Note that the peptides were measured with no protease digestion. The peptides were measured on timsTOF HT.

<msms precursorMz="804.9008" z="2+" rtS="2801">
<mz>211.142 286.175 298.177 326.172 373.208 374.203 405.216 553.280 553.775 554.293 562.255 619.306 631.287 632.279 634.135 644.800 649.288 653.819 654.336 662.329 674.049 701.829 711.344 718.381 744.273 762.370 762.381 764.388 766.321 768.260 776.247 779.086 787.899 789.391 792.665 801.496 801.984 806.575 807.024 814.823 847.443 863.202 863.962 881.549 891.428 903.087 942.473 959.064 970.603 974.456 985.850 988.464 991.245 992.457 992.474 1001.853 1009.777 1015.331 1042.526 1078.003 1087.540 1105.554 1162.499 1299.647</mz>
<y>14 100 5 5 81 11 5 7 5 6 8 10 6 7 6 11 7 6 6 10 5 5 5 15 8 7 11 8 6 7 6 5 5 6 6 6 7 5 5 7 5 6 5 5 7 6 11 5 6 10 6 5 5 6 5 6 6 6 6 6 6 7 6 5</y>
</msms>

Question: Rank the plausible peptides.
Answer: ISGNYNLETLMSPLG
Probability: 0.99

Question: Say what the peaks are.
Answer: {"internal PL": 211.14, "y3": 286.18, "internal SPL": 298.18, "y4": 373.21, "b6-H2O": 631.29, "b6-NH3": 632.28, "b6": 649.29, "y7": 718.38, "b7": 762.38, "b8": 891.43, "b9-H2O": 974.46, "b9": 992.47, "b10-H2O": 1087.54, "b10": 1105.55}